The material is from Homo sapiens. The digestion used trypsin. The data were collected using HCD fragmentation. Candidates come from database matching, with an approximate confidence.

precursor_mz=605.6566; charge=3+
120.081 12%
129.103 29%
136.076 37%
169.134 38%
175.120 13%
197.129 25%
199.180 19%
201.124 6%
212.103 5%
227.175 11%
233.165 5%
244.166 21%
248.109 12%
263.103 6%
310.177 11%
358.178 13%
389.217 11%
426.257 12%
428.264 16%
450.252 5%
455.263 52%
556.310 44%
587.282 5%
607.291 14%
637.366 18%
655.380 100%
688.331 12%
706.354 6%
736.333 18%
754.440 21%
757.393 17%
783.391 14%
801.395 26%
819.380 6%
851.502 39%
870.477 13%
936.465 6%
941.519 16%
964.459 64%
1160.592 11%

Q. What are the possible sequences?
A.
* (-17.03)-QFVEKWYPVVTPNPK - very strong, 99%

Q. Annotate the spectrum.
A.
120.081  F immonium
129.103  y1-H2O
136.076  Y immonium
169.134  int. PV-CO
197.129  int. PV
201.124  int. VT
212.103  int. PN
244.166  y2
358.178  b3
426.257  y8^2+
455.263  y4
556.310  y5
607.291  int. EKWY
637.366  y6-H2O
655.380  y6
754.440  y7
783.391  b6-H2O
801.395  b6
851.502  y8
936.465  a7
964.459  b7
1160.592  b9

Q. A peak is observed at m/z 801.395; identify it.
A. The m/z 801.395 peak is b6, meaning the first 6 residues (QFVEKW), charge 1+.

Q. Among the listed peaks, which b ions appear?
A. b3, b6, b7 and b9.